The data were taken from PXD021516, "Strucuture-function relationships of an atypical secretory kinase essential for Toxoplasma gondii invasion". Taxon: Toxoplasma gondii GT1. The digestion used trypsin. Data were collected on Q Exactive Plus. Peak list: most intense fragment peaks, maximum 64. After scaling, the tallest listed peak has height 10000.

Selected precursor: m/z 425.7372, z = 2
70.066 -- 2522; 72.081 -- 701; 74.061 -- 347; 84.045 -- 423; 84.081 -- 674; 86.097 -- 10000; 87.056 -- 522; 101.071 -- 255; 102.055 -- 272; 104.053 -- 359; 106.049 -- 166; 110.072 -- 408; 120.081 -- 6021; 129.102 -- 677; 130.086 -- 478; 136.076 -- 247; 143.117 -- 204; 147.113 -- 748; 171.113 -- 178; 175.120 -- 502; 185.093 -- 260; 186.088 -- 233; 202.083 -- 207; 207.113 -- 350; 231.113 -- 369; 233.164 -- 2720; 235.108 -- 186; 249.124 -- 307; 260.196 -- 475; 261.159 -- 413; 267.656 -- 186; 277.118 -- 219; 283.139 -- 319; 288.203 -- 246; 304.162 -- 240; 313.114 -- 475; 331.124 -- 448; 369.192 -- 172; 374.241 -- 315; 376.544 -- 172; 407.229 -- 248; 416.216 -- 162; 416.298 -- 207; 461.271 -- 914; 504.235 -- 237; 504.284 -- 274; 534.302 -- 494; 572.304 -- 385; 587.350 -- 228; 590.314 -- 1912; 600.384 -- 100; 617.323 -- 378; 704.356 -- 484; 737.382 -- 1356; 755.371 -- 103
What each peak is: {"imm(V)": 72.081, "imm(E-H2O)": 84.045, "imm(K-NH3)": 84.081, "imm(L/I)": 86.097, "imm(Q)": 101.071, "imm(E)": 102.055, "imm(F)": 120.081, "y(1)-H2O": 129.102, "y(1)-NH3": 130.086, "y(1)": 147.113, "a(2)": 233.164, "internal FE-CO": 249.124, "b(2)": 261.159, "internal FE": 277.118, "y(6)++": 369.192, "y(4)": 461.271, "y(5)-H2O": 572.304, "y(5)": 590.314, "b(6)": 704.356, "y(6)": 737.382}
Top hit: LFEQSVK
How sure: 0.80
Runners-up: anything else (confidence 0.20)